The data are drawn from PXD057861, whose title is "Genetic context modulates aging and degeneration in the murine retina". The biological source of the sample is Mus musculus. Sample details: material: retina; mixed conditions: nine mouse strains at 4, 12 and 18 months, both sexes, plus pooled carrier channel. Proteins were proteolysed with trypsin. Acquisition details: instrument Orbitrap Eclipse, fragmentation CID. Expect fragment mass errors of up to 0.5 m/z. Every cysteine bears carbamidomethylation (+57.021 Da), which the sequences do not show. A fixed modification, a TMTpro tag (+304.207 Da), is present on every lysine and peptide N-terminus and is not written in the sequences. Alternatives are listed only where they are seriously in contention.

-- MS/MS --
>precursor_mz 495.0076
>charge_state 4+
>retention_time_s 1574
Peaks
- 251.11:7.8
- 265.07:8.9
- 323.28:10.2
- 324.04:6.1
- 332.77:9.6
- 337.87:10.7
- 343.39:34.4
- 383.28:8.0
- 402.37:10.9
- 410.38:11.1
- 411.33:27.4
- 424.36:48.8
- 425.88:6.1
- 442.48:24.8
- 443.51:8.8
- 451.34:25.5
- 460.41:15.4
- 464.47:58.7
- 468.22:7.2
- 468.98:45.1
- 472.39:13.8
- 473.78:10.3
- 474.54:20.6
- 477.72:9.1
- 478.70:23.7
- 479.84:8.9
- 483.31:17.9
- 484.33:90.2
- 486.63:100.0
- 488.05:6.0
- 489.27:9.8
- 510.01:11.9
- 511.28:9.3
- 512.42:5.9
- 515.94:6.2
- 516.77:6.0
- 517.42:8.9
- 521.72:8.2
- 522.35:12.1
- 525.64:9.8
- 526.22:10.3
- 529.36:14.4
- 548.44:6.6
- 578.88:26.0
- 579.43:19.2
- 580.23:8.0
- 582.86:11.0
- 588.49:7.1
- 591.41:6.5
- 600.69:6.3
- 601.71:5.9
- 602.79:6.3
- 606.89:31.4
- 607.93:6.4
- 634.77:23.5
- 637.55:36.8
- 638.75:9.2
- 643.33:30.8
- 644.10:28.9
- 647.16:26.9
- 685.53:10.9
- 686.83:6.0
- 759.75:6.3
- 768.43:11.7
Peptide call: HSYENDGGQPHK
How sure: 0.99
Mods: only the fixed ones
Formula: C73[13C]14H131N21[15N]4O27
Error: +0.8 ppm
Intensity explained: 29%
Bond coverage: 9 of 11
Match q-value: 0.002
Fragment annotation:
- 451.34: y1
- 588.49: y2
- 685.53: y3
- 343.39: y3^2
- 464.47: y6^2
- 578.88: y8^2
- 643.33: y9^2
- 768.43: y11^2
- 442.48: b1
- 529.36: b2
- 411.33: b4^2
- 582.86: b8^2
- 647.16: b9^2
- 511.28: b2-18
- 443.51: b1 iso1